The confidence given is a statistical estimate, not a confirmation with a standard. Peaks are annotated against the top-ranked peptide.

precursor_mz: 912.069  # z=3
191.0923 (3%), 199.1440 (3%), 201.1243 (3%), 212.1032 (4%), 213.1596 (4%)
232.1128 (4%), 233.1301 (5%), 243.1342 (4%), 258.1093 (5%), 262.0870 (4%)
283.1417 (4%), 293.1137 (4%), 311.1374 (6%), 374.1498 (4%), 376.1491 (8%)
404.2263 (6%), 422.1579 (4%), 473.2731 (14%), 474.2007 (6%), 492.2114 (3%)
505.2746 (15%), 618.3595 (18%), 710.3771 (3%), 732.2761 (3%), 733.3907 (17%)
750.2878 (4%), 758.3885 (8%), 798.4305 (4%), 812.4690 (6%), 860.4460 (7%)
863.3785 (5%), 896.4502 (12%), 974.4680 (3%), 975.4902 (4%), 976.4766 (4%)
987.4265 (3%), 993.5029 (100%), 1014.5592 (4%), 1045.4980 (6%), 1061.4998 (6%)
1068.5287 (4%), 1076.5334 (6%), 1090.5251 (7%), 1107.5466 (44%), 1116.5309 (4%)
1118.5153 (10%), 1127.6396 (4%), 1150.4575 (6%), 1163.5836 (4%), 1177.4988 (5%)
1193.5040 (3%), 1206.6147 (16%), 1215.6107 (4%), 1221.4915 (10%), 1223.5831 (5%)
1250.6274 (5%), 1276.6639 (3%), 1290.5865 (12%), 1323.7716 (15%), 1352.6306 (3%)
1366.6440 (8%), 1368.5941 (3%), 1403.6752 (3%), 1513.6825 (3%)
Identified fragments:
404.2263	y4
505.2746	y5
618.3595	y6
733.3907	y7
896.4502	y8
993.5029	y9
1107.5466	y10
1206.6147	y11
1366.6440	y12
258.1093	b3
492.2114	b5
863.3785	b8
1150.4575	b11
1221.4915	b12
975.4902	y9-H2O
976.4766	y9-NH3
1090.5251	y10-NH3
311.1374	b4-H2O
474.2007	b5-H2O
1193.5040	a12
212.1032	int NP
243.1342	int EL
293.1137	int YE
374.1498	int C(+57.02)VN
376.1491	int PYD
422.1579	int YEE
Interpretation: EAGAYEELGDDAFC(+57.02)VNPYDITGTAR [secure]
Mods: carbamidomethylation on C14
Calculated monoisotopic mass: 2733.1864 Da
Matched intensity: 63%
Backbone bonds with an ion: 14 of 24
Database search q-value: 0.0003
Protein: Trehalose-phosphate synthase (otsA, A0ABY3Z2D3)
Protein's organism: Streptomyces rimosus
Neutral mass: 2733.185 Da
Order not shown by the fragments: E1-G3, A4-Y5, E6-L8, G9-D11, G22-R25

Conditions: Sample: Streptomyces rimosus subsp. rimosus. Enzymatic digestion was performed using trypsin. Instrument: Q Exactive HF. Fragment peaks have been charge-reduced to 1+ wherever their charge could be determined.